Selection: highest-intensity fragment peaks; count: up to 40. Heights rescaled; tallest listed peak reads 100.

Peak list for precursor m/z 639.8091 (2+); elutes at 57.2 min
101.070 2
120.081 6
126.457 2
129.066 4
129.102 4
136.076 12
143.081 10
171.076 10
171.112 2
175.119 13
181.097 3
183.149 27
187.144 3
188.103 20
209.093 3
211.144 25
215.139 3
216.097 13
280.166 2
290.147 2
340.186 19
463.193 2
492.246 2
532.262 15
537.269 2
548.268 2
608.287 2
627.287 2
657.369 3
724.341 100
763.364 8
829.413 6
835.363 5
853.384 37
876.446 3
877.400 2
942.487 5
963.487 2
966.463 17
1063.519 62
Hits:
- NTPLEPFW[Trp->Kynurenin]DR (confidence 0.90)
Modifications: oxidation to kynurenine on W8
Formula: C58H83N15O18
Calculated mass: 1277.6041 Da
Precursor mass error: -0.3 ppm
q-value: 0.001
Taxon: Sordaria macrospora
Neutral mass: 1277.604 Da
Fragment matches:
F immonium 120.081
y1 175.119
PL-CO internal 183.149
a2 188.103
PL internal 211.144
b2 216.097
y2 290.147
PLE internal 340.186
y3-NH3 463.193
y8++ 532.262
b5-H2O 537.269
y4 627.287
y5 724.341
y6 853.384
y7 966.463
y8 1063.519

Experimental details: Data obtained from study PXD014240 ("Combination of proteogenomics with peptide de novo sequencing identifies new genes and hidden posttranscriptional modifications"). Organism(s): Sordaria macrospora. Proteins were digested with trypsin.